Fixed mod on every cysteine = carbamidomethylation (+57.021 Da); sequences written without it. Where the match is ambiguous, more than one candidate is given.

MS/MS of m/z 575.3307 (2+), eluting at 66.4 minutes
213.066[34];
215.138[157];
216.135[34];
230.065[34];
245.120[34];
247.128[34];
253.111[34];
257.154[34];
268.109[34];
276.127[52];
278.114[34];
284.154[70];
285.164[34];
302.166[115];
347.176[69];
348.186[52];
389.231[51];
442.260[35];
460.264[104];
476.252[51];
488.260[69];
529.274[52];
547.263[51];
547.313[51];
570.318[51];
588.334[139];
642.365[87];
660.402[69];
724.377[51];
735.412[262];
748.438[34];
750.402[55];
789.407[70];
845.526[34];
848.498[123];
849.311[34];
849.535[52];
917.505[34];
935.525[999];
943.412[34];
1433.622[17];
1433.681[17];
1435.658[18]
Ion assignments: 588.33 -> y5 | 735.41 -> y6 | 848.50 -> y7 | 935.53 -> y8 | 215.14 -> b2 | 302.17 -> b3 | 442.26 -> y4-H2O | 570.32 -> y5-H2O | 917.51 -> y8-H2O | 476.25 -> internal-SLFQ
Candidates: {"TISLFQAIEK": "90%"}
PTMs: none; Elemental formula: C53H88N12O16; Precursor error: +2.4 ppm; Bond coverage: 4 of 9; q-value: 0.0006; Residues whose order the peaks leave open: T1-I2, Q6-K10

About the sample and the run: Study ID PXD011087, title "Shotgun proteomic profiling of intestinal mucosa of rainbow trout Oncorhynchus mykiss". Taxonomy: Oncorhynchus mykiss. Sample details: material: posterior intestinal mucosa; treatment: Yersinia ruckeri biotype 2 (A7959-11) bath exposure; time: 3 days post exposure; extract: FASP tryptic digest. enzyme=trypsin. Instrument | TripleTOF 5600.